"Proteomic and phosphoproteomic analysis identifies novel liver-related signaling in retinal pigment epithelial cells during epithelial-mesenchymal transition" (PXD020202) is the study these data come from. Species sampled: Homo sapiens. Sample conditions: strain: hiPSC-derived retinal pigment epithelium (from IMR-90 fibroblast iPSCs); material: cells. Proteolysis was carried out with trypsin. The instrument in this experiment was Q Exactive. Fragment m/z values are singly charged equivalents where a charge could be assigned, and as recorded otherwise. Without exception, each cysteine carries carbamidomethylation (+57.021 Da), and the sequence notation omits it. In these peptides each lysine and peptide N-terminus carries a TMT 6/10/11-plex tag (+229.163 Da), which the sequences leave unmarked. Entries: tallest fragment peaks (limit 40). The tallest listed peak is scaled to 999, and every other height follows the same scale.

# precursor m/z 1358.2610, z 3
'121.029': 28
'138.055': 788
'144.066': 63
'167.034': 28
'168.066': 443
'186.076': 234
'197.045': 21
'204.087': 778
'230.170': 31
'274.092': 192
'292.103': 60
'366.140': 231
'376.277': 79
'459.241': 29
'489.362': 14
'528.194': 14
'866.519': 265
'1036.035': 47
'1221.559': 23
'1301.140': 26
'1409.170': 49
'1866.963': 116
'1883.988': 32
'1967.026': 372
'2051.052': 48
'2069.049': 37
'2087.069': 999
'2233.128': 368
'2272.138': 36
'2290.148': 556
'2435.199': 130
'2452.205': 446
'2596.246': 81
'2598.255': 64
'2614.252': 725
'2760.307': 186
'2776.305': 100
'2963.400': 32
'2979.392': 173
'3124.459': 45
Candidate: NDRN[+2188.7775]SSDETFLK
Conf.: highly likely, 90%
Alternatives: -
Mods: an N-glycan of composition HexNAc4Hex4Fuc1NeuAc2 on N4
Chemical formula: C158[13C]8H268N26[15N]2O88
Monoisotopic mass: 4071.7566 Da
Precursor mass error: +1.1 ppm
Bond coverage: 4 of 11
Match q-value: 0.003
Protein: Transmembrane glycoprotein NMB (GPNMB, Q14956)
Measured neutral mass: 4071.761 Da
Residues the ladder does not order: N1-D2, R3-D7, E8-F10
Peak identities: y1 (376.28); y2 (489.36); y5 (866.52); b2 (459.24); HexNAc fragment oxonium (138.06); HexNAc fragment oxonium (144.07); HexNAc-2H2O oxonium (168.07); HexNAc-H2O oxonium (186.08); HexNAc oxonium (204.09); NeuAc-H2O oxonium (274.09); NeuAc oxonium (292.10); HexHexNAc oxonium (366.14); Hex2HexNAc oxonium (528.19); Y0 (1883.99); Y1 (2087.07); Y1+Fuc (2233.13); Y2 (2290.15); Y3 (2452.21); Y4 (2614.25); Y5 (2776.31); cleaved tag (230.17)